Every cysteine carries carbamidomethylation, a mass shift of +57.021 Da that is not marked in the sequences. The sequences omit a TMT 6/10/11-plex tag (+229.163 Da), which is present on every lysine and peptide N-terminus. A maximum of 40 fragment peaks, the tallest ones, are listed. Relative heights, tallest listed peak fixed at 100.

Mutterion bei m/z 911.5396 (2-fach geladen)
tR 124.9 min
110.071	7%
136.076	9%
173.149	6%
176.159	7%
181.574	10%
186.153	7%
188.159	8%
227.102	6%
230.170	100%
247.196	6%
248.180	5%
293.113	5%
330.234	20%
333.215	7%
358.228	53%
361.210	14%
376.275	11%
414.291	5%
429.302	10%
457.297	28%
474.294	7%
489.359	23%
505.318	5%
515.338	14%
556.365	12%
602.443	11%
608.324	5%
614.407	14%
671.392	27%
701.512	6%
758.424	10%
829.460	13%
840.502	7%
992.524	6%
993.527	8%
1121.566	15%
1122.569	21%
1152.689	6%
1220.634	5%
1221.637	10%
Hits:
1) QVVDSAYEVIKL | very high
PTMs: only the fixed ones
Elemental formula: C78[13C]8H142N16[15N]2O24
Calculated monoisotopic mass: 1821.0653 Da
Precursor error: -0.4 ppm
Share of listed intensity explained: 68%
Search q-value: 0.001
From protein: L-lactate dehydrogenase A chain (Ldha, P06151)
Precursor neutral mass: 1821.065 Da
Order not shown by the fragments: K11-L12
Peak identities: {"136.076": "immonium Y", "230.170": "cleaved tag", "293.113": "internal-YE", "330.234": "a1", "358.228": "b1", "429.302": "a2", "457.297": "b2", "489.359": "y2", "556.365": "b3", "602.443": "y3", "671.392": "b4", "701.512": "y4", "758.424": "b5", "829.460": "b6", "992.524": "b7", "1121.566": "b8", "1122.569": "b8 iso1", "1220.634": "b9"}

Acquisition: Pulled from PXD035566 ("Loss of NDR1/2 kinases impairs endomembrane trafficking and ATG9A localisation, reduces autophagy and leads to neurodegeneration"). This one is from Mus musculus. Recorded for this sample: strain: C57BL/6J background; material: hippocampus; time: postnatal day 20; extract: total proteome (phospho-enrichment flow-through), high-pH reversed-phase fraction; tmt mix: 5 control and 5 Ndr1/2 double knockout hippocampi; fraction: high-pH fraction 4. Protease used: trypsin. Spectra from Orbitrap Eclipse, fragmentation method HCD.